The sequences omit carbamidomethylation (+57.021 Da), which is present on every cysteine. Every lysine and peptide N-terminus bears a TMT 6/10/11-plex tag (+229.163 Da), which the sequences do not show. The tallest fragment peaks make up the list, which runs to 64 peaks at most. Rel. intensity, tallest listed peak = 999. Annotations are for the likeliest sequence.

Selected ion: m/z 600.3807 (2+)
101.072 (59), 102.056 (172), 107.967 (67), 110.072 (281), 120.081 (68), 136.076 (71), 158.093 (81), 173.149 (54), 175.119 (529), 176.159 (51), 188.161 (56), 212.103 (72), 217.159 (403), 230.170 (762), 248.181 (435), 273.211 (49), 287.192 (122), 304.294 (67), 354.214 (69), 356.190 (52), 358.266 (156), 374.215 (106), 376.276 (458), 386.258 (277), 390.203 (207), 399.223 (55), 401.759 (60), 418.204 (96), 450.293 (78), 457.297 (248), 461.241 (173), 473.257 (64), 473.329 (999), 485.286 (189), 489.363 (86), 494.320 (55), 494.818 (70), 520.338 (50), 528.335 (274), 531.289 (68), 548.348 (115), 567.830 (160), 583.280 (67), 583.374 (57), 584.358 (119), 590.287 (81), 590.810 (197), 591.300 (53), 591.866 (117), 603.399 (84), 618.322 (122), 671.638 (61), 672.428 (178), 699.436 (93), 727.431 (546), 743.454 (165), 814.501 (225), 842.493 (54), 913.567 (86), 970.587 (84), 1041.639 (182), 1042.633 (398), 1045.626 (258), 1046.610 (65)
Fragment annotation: 376.28 = y1 | 473.33 = y2 | 672.43 = y4 | 814.50 = y6 | 913.57 = y7 | 287.19 = b1 | 386.26 = b2 | 457.30 = b3 | 528.34 = b4 | 727.43 = b6 | 583.37 = y3-18 | 584.36 = y3-17 | 358.27 = a2 | 699.44 = a6 | 591.87 = parent-17^2 | 101.07 = Imm-Q | 230.17 = cleaved tag
Rank 1: GVAAAQPK (confident, 99%)
Modifications: only the fixed ones; Chemical formula: C48[13C]8H96N12[15N]2O14; Calculated mass: 1198.7440 Da; Precursor error: +2.4 ppm; Explained intensity: 44%; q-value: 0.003; Protein's organism: Rattus norvegicus; Neutral mass: 1198.747 Da; Cleavage: one end was not made by the enzyme; Stretches of unproven order: A5-Q6

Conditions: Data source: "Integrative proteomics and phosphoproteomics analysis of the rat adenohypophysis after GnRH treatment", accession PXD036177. The sample was prepared from Rattus norvegicus. Experimental condition: material: adenohypophysis; multiplexed conditions: negative control and GnRH (gonadorelin) treated. The digest was prepared with trypsin. Instrument: Q Exactive HF; fragmentation: HCD.